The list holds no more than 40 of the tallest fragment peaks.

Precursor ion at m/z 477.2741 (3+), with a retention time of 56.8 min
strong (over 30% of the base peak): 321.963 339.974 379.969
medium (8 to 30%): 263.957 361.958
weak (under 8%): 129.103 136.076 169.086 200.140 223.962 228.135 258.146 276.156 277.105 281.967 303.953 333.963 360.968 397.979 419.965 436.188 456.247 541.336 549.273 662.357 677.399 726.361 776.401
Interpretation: IKVEAINLLC(cam)EK
Conf.: 90%
PTMs: carbamidomethylation on C10; Calculated monoisotopic mass: 1428.8010 Da; Error: -0.4 ppm; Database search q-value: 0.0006; Source protein: TOG domain-containing protein (PBANKA_1337500, A0A509AS96); Location: 539-550; Organism: Plasmodium berghei; Observed mass: 1428.800 Da
Peak identities:
y2: 276.156
y3: 436.188
y4: 549.273
y5: 662.357
y6: 776.401
b5: 541.336
y1-H2O: 129.103
y2-H2O: 258.146

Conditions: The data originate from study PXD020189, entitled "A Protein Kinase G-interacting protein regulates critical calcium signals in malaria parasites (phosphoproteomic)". This sample is of Plasmodium berghei ANKA origin. Sample details: strain: ANKA. Protease for the digest: trypsin. Instrument used: Orbitrap Fusion Lumos.